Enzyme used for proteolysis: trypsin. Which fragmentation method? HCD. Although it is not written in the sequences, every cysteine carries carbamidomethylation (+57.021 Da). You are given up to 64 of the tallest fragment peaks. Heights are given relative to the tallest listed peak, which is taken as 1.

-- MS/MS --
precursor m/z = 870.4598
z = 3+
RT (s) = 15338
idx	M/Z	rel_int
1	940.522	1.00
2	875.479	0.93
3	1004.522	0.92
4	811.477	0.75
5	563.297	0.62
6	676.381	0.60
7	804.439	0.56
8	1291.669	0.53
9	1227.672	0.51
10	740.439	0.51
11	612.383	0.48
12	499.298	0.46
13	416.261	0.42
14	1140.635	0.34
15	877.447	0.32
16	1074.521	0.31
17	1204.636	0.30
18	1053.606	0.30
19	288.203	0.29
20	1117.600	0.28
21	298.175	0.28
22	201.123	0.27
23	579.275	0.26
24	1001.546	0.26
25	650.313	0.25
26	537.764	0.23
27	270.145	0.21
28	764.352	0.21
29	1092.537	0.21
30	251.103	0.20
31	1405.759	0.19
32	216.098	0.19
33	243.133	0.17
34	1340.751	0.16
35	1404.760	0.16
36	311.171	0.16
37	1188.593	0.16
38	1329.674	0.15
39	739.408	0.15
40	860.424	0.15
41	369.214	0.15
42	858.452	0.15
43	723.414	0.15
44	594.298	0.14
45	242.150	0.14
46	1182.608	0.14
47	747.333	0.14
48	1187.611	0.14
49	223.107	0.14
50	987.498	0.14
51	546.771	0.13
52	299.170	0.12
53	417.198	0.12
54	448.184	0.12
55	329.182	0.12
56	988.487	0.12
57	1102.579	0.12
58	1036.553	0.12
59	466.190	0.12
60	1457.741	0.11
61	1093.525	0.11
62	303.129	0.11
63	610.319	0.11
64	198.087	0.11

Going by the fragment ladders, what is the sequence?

The 3+ precursor at m/z 870.4598 corresponds to a neutral mass of 2608.358 Da.

y ions read from the C-terminal end; the starting point is water plus a proton (19.018):
y2 288.203: +269.185 = tentatively L/I + R, order unknown
y3 416.261: +128.058 = Q
y4 563.297: +147.036 = M(+15.99)
y5 676.381: +113.084 = L/I
y6 804.439: +128.058 = Q
y7 875.479: +71.040 = A
y8 1004.522: +129.043 = E
y9 1117.600: +113.078 = L/I
y10 1204.636: +87.036 = S
y11 1291.669: +87.033 = S
y12 1404.760: +113.091 = L/I
Subtract the last y ion from the whole peptide (MH+): 1204.60 = a stretch that the mass alone does not identify

Reading from the N-terminal end, the b series starts at a proton (1.007):
b2 251.103: +250.096 = tentatively S + Y, order unknown
b4 466.190: +215.087 = tentatively N + T, or Q + S, order unknown
b5 579.275: +113.085 = L/I
b6 650.313: +71.038 = A
b7 764.352: +114.039 = N
b8 877.447: +113.095 = L/I
b10 1092.537: +215.090 = tentatively N + T, or Q + S, order unknown

Across the two ladders, b 1092.537 to the complement of y 1404.760: 113.08 = L/I

So far the sequence reads [250.096][215.087]LANL[215.090]LLSSLEAQLM[Oxidation]Q[269.185], with masses in place of the unread parts. I and L are not distinguished.

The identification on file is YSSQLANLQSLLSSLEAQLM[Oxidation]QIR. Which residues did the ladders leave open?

250.096 = YS (calculated 250.095)
215.087 = SQ (calculated 215.091)
215.090 = QS (calculated 215.091)
269.185 = IR (calculated 269.185)
Total: 2608.353 Da calculated, 2608.358 Da from the precursor.

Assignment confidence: 0.99
Marked peaks: int SQ-H2O = 198.087; int SL = 201.123; int SQ = 216.098; a2 = 223.107; int QL = 242.150; int LE = 243.133; b2 = 251.103; y2 = 288.203; int LAN = 299.170; int SSQ = 303.129; int SQL-H2O = 311.171; int SQL = 329.182; y3 = 416.261; int SSLE = 417.198; b4-H2O = 448.184; b4 = 466.190; y4-CH4SO = 499.298; y4 = 563.297; b5 = 579.275; y10-NH3^2 = 594.298; y5-CH4SO = 612.383; b6 = 650.313; y5 = 676.381; y6-CH4SO = 740.439; b7-NH3 = 747.333; b7 = 764.352; y6 = 804.439; y7-CH4SO = 811.477; y7-NH3 = 858.452; b8-NH3 = 860.424; y7 = 875.479; b8 = 877.447; y8-CH4SO = 940.522; b9-H2O = 987.498; b9-NH3 = 988.487; y8 = 1004.522; y9-CH4SO = 1053.606; b10-H2O = 1074.521; b10 = 1092.537; y9 = 1117.600; y10-CH4SO = 1140.635; b11-H2O = 1187.611; b11-NH3 = 1188.593; y10 = 1204.636; y11-CH4SO = 1227.672; y11 = 1291.669; y12-CH4SO = 1340.751; y12 = 1404.760; y12 iso1 = 1405.759